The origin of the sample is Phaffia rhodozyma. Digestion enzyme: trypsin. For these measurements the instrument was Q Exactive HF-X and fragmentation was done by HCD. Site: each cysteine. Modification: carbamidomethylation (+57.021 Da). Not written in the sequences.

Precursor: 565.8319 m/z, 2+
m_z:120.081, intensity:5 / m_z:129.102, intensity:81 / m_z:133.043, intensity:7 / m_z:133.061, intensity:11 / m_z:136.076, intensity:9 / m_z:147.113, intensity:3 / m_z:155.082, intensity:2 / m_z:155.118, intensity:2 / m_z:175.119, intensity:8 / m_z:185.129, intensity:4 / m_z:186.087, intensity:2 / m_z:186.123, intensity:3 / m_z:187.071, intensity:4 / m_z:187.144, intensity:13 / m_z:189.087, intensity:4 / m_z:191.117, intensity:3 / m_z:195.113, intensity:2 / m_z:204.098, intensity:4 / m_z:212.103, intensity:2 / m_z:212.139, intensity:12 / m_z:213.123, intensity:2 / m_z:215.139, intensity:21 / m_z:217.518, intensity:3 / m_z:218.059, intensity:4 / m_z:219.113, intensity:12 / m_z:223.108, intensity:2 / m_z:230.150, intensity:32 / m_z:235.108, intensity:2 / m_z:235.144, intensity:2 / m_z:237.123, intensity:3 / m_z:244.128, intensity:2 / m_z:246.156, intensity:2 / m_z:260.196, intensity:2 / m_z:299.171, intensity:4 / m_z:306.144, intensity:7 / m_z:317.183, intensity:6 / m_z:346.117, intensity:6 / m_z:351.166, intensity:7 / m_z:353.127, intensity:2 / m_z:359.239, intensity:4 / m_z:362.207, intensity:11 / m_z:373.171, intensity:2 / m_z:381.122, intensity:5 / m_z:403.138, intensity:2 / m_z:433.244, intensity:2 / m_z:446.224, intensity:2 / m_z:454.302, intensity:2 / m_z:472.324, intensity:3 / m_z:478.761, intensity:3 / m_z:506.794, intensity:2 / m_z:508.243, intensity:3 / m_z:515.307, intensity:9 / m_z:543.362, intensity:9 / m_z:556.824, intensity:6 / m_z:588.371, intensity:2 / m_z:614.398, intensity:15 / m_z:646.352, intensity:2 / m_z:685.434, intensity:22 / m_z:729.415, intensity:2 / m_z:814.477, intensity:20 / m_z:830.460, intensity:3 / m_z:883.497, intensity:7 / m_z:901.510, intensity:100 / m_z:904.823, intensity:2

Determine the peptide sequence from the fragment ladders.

The uncharged mass of the precursor at m/z 565.8319 (2+) is 1129.649 Da.

y series, read from the C-terminus, beginning at water plus a proton (19.018):
y1 175.119: +156.101 = R
y2 246.156: +71.037 = A
y3 359.239: +113.083 = L/I
y4 472.324: +113.085 = L/I
y5 543.362: +71.038 = A
y6 614.398: +71.036 = A
y7 685.434: +71.036 = A
y8 814.477: +129.043 = E
y9 901.510: +87.033 = S
Subtracting the last y ion from MH+: 229.15 = possibly K + T (order not shown)

b ladder from the N-terminus, baseline proton = 1.007:
b2 230.150: +229.143 = possibly K + T (order not shown)
b3 317.183: +87.033 = S
b4 446.224: +129.041 = E

That gives [229.143]SEAAALLAR; these steps do not settle the rest. Mass does not tell L from I, so L stands for either.

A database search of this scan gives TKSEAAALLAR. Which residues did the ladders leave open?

The gap of 229.143 is TK, calculated 229.143.
Peptide mass: 1129.646 Da (calculated).

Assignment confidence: 99%
Marked peaks: 175.119 -> y1; 185.129 -> internal AL; 212.139 -> b2-H2O; 213.123 -> b2-NH3; 230.150 -> b2; 246.156 -> y2; 299.171 -> b3-H2O; 317.183 -> b3; 359.239 -> y3; 446.224 -> b4; 472.324 -> y4; 506.794 -> y10-NH3++; 515.307 -> y10++; 543.362 -> y5; 556.824 -> p-H2O++; 614.398 -> y6; 685.434 -> y7; 814.477 -> y8; 883.497 -> y9-H2O; 901.510 -> y9